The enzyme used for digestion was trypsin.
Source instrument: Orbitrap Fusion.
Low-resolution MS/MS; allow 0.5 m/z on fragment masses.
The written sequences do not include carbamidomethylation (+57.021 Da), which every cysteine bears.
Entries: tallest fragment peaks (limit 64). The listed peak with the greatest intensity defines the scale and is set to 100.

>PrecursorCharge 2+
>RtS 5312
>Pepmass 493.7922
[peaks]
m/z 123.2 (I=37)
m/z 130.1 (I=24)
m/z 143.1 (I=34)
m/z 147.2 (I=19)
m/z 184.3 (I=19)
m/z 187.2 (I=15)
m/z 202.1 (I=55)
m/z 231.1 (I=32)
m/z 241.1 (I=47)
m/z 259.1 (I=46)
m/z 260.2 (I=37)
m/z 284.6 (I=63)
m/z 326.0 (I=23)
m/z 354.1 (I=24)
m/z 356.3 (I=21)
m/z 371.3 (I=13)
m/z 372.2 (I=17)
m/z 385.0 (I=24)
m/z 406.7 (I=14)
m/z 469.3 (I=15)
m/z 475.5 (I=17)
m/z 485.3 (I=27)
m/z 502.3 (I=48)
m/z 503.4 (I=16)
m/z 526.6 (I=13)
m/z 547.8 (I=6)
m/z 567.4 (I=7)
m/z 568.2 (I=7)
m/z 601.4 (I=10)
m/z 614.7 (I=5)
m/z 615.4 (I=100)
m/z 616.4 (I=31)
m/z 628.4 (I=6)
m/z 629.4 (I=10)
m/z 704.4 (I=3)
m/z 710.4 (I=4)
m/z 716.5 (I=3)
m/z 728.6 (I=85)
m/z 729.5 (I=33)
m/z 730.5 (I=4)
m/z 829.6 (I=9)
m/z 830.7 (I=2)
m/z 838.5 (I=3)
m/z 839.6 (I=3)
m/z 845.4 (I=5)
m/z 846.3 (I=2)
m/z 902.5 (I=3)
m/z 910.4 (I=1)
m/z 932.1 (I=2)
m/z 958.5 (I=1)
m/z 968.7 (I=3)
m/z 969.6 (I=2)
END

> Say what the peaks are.
* 147.2 = y1 +K
* 502.3 = y4 +ELL
* 615.4 = y5 +L
* 728.6 = y6 +L
* 259.1 = b2 +[+42.0106]-ES
* 372.2 = b3 +L
* 130.1 = y1-NH3
* 356.3 = y3-NH3
* 241.1 = b2-H2O
* 354.1 = b3-H2O
* 231.1 = a2
* 503.4 = y4 13C
* 616.4 = y5 13C
* 729.5 = y6 13C

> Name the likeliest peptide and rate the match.
[+42.0106]-ESLLELLK
Probability: 0.99

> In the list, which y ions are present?
y1, y4, y5 and y6.

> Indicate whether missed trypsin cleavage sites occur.
It has none.

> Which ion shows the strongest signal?
Assignment for m/z 615.4: y5, i.e. the last 5 residues (LELLK), charge 1+.